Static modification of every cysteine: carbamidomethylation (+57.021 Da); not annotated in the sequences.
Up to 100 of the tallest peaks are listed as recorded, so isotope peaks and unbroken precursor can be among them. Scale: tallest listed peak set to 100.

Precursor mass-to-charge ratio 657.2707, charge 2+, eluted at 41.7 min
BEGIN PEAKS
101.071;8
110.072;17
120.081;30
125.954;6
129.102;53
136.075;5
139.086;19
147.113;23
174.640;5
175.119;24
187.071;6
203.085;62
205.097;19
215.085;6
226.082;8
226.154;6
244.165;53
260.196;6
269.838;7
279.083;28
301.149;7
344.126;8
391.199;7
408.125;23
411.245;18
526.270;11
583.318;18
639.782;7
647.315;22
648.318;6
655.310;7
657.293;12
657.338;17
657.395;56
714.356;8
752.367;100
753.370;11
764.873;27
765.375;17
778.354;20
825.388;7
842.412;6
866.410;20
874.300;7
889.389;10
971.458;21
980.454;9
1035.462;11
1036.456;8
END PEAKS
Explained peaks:
y1 +K: 147.113
y2 +P: 244.165
y3 +M[Oxidation]: 391.199
y6 +GQA: 647.315
y7 +M: 778.354
y9 +EQ: 1035.462
b2 +M[Oxidation]M: 279.083
b3 +E: 408.125
y1-H2O: 129.102
y2-H2O: 226.154
y6-CH4SO: 583.318
y7-CH4SO: 714.356
y8-CH4SO: 842.412
y8-NH3: 889.389
y9-CH4SO: 971.458
b2-CH4SO: 215.085
b3-CH4SO: 344.126
Imm-Q: 101.071
y6 isotope: 648.318
y9 isotope: 1036.456
Peptide matches: {"M[Oxidation]MEQMGQAM[Oxidation]PK": "70%", "MM[Oxidation]EQMGQAM[Oxidation]PK": "25%"}
Measured neutral mass: 1312.527 Da
Probable co-eluting peptide: FGENNPEDHVR (2+), giving y1 175.119, b2 205.097, y3 411.245, y4 526.270, y5 655.310, y6 752.367, y7 866.410, y8 980.454

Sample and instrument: Experimental condition: organism: microbial mat metagenome (Epsilon- and Gammaproteobacteria); material: filamentous microbial biofilm; setting: shallow-water marine gas vent, about 3 m depth; extract: total protein, Laemmli buffer and urea, in-gel trypsin digest; method: label-free nanoLC-MS/MS, C18, Q Exactive HF, data-dependent acquisition. Digest: trypsin.